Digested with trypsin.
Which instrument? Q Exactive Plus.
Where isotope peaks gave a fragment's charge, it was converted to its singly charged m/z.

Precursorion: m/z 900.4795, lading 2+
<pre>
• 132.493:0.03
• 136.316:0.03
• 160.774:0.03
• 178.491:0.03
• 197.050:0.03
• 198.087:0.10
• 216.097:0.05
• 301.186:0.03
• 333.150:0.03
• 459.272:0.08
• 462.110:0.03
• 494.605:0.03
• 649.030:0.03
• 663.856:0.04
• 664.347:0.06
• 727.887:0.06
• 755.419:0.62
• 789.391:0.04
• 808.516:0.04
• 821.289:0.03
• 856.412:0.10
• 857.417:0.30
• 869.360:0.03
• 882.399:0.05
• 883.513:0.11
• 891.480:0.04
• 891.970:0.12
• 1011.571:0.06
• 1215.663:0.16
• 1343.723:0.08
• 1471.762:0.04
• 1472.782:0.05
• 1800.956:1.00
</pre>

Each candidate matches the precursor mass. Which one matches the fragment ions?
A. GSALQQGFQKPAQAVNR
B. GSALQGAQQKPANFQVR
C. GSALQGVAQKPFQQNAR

Answer: A
Per candidate, the matched b and y ions number 8 for A, 4 for B and 3 for C.

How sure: secure, 99%
Peak identities: 755.42 [y7]; 1215.66 [y11]; 891.97 [precursor-NH3++]; 883.51 [y8]; 198.09 [b3-H2O]; 1343.72 [y12]; 459.27 [y4]; 1011.57 [y9]; 664.35 [y12-NH3++ M+1]; 727.89 [y13-NH3++]; 216.10 [b3]; 789.39 [b8]; 891.48 [precursor-H2O++]; 663.86 [y12-NH3++]